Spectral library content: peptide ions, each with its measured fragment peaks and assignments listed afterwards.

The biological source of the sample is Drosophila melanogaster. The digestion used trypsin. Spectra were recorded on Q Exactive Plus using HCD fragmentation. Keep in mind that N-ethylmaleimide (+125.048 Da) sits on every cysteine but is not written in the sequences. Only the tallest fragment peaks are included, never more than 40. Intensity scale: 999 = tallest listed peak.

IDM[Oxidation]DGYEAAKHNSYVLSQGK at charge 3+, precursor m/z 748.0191
175.119 ... 92
201.124 ... 158 a2
204.134 ... 128 y2
207.113 ... 149
229.118 ... 248 b2
234.145 ... 89
263.070 ... 174 DM[Oxidation] internal
419.224 ... 154 y4
491.181 ... 94 b4
532.308 ... 157 y5
566.792 ... 190 y10 2+
598.836 ... 170
622.322 ... 83 y11-NH3 2+
630.835 ... 999 y11 2+
671.984 ... 209 y18 3+
701.875 ... 178 y13 2+
704.652 ... 89
710.325 ... 233 y19 3+
715.887 ... 376
721.348 ... 86
726.687 ... 277 p-CH4SO 3+
742.017 ... 102 p-H2O 3+
766.398 ... 167 y14 2+
792.430 ... 111
794.443 ... 140 y7
842.474 ... 185
847.930 ... 156 y15 2+
876.440 ... 438 y16 2+
881.475 ... 139 y8
925.444 ... 113 y17-NH3 2+
926.487 ... 151
933.950 ... 399 y17 2+
975.471 ... 132 y18-CH4SO 2+
995.514 ... 166 y9
1007.472 ... 219 y18 2+
1032.986 ... 274 y19-CH4SO 2+
1055.981 ... 82 y19-H2O 2+
1064.983 ... 420 y19 2+
1132.576 ... 136 y10
1260.664 ... 133 y11
P(correct): 0.99

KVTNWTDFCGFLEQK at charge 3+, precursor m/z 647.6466
147.113 ... 175 y1
158.027 ... 80
159.092 ... 228 imm. W
173.129 ... 95 VT-CO internal
183.149 ... 98
201.069 ... 393
201.123 ... 83 VT internal
213.087 ... 77
217.082 ... 88 TD internal
235.107 ... 122
240.134 ... 82
243.134 ... 118 LE internal
257.161 ... 151 y2-H2O
258.145 ... 256 y2-NH3
275.171 ... 314 y2
286.085 ... 80 CG internal
329.218 ... 111 b3
348.137 ... 102
369.177 ... 81
386.204 ... 315 y3-H2O
402.178 ... 112 TNW internal
404.214 ... 217 y3
426.235 ... 116 b4-NH3
433.154 ... 129 FCG internal
475.227 ... 123 y7 2+
517.298 ... 425 y4
583.320 ... 104
612.316 ... 117 b5-NH3
620.316 ... 89
629.340 ... 167 b5
649.360 ... 104
664.365 ... 206 y5
676.377 ... 131
721.388 ... 999 y6
845.415 ... 700 b7
949.444 ... 671 y7
992.483 ... 294 b8
1096.511 ... 201 y8
1211.541 ... 227 y9
1277.558 ... 88 b10
P(correct): 0.99

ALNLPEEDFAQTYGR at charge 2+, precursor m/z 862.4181
129.104 ... 115
136.078 ... 48 imm. Y
145.837 ... 47
147.115 ... 34
157.136 ... 67 a2
175.121 ... 51 y1
185.131 ... 127 b2
200.142 ... 144
227.106 ... 33
228.137 ... 98
232.143 ... 45 y2
299.156 ... 47
299.175 ... 678 b3
373.281 ... 38
384.261 ... 104 a4
412.255 ... 71 b4
488.308 ... 33
489.238 ... 82
496.252 ... 53 y4
538.323 ... 33
602.322 ... 70
624.310 ... 39 y5
656.794 ... 234 y11 2+
713.331 ... 49 y12 2+
715.403 ... 38
748.348 ... 35
797.513 ... 450
842.414 ... 84 y7
852.922 ... 41
957.440 ... 48 y8
990.529 ... 42
1086.483 ... 73 y9
1090.531 ... 33
1091.534 ... 59
1138.538 ... 37
1215.524 ... 62 y10
1312.581 ... 999 y11
1367.595 ... 53
1425.665 ... 39 y12
1480.641 ... 32
P(correct): 0.99

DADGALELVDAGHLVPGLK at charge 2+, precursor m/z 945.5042
136.076 ... 86
147.113 ... 93 y1
155.082 ... 80 PG internal
157.134 ... 78
185.092 ... 67
215.139 ... 103 LE-CO internal
226.119 ... 94
234.108 ... 84
242.150 ... 72 GAL internal
243.134 ... 112 LE internal
297.155 ... 70
359.120 ... 77 b4
414.271 ... 999 y4
430.157 ... 248 b5
432.209 ... 319
511.253 ... 74
513.340 ... 109 y5
514.252 ... 161
543.242 ... 141 b6
593.305 ... 132
672.283 ... 187 b7
692.373 ... 79
730.928 ... 100 y14 2+
755.356 ... 85
785.367 ... 119 b8
805.457 ... 82
820.502 ... 80 y8
854.430 ... 96
891.543 ... 157 y9
934.499 ... 66
1006.569 ... 288 y10
1105.636 ... 298 y11
1210.560 ... 89
1218.721 ... 235 y12
1324.187 ... 71
1347.764 ... 209 y13
1377.666 ... 122 b14
1460.851 ... 120 y14
1476.734 ... 361 b15
1615.739 ... 66
P(correct): 0.99

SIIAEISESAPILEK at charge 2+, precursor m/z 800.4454
129.102 ... 63 y1-H2O
147.113 ... 114 y1
173.129 ... 324 a2
185.129 ... 170 IA internal
201.087 ... 87 AE internal
201.123 ... 619 b2
225.098 ... 69
258.145 ... 80 y2-H2O
276.156 ... 65 y2
314.171 ... 273 IAE internal
314.207 ... 443 b3
367.235 ... 79 b4-H2O
383.193 ... 182
385.244 ... 239 b4
389.240 ... 130 y3
401.203 ... 120 AEIS internal
441.173 ... 241
486.293 ... 68 a5
496.277 ... 274 b5-H2O
514.287 ... 314 b5
554.258 ... 162
599.376 ... 525 y5
603.362 ... 211
609.362 ... 67 b6-H2O
627.371 ... 63 b6
670.414 ... 204 y6
716.447 ... 95
757.445 ... 344 y7
790.934 ... 64
829.530 ... 66
882.430 ... 60
886.489 ... 306 y8
955.512 ... 63 y9-H2O
973.520 ... 999 y9
1044.620 ... 354
1086.604 ... 468 y10
1157.705 ... 93
1215.645 ... 295 y11
1286.683 ... 417 y12
1399.775 ... 86 y13
P(correct): 0.99

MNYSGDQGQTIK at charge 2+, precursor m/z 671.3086
97.170 ... 156
104.053 ... 599 imm. M
110.072 ... 94
129.102 ... 311 y1-H2O
130.087 ... 84 y1-NH3
136.076 ... 258 imm. Y
147.113 ... 186 y1
175.119 ... 208
201.070 ... 177
229.065 ... 168 b2-NH3
246.091 ... 999 b2
250.119 ... 149 NY-CO internal
275.172 ... 119
278.113 ... 89 NY internal
284.197 ... 107
285.157 ... 91
355.069 ... 78
359.029 ... 148
361.027 ... 198
361.245 ... 98 y3
388.256 ... 101
409.154 ... 141 b3
451.165 ... 78
529.226 ... 103
546.326 ... 203 y5
600.264 ... 213
653.402 ... 295
658.671 ... 85
661.341 ... 199
664.009 ... 78
664.344 ... 191
664.676 ... 197
674.386 ... 142 y6
789.418 ... 113 y7
797.917 ... 100
846.431 ... 566 y8
915.451 ... 96 y9-H2O
933.463 ... 899 y9
1096.529 ... 560 y10
1210.576 ... 84 y11
P(correct): 0.99